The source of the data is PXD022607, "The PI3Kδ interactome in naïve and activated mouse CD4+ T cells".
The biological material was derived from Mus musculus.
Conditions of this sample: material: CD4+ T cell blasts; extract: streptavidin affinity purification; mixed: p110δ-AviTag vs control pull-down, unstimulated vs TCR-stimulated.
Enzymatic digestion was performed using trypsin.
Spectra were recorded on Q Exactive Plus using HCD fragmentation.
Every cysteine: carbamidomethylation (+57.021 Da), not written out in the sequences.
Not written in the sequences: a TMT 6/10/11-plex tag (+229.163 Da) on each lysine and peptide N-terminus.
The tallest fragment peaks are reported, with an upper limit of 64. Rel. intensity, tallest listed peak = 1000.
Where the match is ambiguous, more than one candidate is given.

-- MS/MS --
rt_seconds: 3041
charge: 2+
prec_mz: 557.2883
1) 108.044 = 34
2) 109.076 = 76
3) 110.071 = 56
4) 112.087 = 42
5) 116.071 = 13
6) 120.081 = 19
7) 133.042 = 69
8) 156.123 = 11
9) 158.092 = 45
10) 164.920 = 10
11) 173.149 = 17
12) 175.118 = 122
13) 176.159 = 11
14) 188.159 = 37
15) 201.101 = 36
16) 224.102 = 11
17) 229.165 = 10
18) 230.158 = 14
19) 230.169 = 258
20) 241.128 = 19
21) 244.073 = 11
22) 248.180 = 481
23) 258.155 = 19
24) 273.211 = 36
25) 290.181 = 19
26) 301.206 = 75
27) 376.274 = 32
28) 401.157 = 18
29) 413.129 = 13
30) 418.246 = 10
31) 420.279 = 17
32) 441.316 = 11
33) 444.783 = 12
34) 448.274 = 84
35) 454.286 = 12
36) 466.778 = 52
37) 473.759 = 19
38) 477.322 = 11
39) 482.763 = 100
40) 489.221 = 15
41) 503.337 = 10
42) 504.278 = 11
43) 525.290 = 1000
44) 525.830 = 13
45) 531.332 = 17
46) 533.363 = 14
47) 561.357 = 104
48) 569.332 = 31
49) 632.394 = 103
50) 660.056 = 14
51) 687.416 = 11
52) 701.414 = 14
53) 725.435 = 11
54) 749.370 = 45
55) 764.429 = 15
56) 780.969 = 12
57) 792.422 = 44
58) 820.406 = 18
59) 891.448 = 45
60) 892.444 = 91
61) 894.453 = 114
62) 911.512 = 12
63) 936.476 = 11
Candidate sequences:
  AFLACM(+15.99)R: 0.98
Mods: oxidation on M6 | Chemical formula: C45[13C]4H81N12[15N]O12S2 | Calculated mass: 1112.5674 Da | Precursor mass error: -4.8 ppm | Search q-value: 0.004 | From protein: Constitutive coactivator of PPAR-gamma-like protein 1 (FAM120A, Q6A0A9) | Residues: 688-694 | Taxon: Mus musculus | Neutral mass: 1112.562 Da
What each peak is:
y1 175.118
b1 301.206
b2 448.274
b3 561.357
b4 632.394
b5 792.422
y1-NH3 158.092
y2-CH4SO 258.155
y4-CH4SO 489.221
y6-CH4SO 749.370
a1 273.211
a2 420.279
a3 533.363
a5 764.429
p-CH4SO++ 525.290
imm(R-NH3) 112.087
imm(F) 120.081
imm(C(cam)) 133.042
cleaved tag 230.169